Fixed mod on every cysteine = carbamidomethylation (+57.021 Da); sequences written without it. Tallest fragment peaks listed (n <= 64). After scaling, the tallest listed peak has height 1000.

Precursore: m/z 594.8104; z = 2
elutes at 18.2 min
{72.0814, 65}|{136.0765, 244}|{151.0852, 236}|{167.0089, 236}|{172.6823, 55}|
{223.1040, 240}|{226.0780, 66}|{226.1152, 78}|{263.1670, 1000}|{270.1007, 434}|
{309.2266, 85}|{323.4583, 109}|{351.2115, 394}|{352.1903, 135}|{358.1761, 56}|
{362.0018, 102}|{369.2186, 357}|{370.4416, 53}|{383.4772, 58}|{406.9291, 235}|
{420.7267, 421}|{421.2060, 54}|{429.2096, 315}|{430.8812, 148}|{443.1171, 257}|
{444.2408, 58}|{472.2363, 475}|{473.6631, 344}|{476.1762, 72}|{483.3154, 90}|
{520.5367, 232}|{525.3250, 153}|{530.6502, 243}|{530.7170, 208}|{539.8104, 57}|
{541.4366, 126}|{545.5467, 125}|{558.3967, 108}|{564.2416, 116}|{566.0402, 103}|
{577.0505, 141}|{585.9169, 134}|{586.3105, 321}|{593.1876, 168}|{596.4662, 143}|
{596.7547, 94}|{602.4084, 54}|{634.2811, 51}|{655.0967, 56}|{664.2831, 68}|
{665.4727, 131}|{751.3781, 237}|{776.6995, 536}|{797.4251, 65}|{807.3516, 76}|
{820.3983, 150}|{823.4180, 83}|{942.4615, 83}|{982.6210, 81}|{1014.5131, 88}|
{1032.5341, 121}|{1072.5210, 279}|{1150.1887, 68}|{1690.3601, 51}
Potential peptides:
- VSYANERPPR: 0.90
Theoretical neutral mass: 1187.6047 Da | Error: +1.3 ppm | Matched intensity: 19% | Cleavages seen: 4 of 9 | Residues the ladder does not order: V1-A4, N5-E6
Interpreted peaks:
- V immonium, 72.0814
- Y immonium, 136.0765
- y3-H2O, 351.2115
- y3, 369.2186
- b4, 421.2060
- y4, 525.3250
- b6, 664.2831
- y6-NH3, 751.3781
- b7, 820.3983
- b9, 1014.5131
- y9-NH3, 1072.5210

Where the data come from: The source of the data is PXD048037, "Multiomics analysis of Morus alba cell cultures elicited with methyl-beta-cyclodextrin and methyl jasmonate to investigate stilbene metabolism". The sample analysed here came from Morus alba. Conditions of this sample: material: suspension culture cells; extract: total protein, phenol extraction, tryptic digest. The proteins underwent trypsin digestion. Note that the data were acquired on 6550 iFunnel Q-TOF LC/MS with CID fragmentation.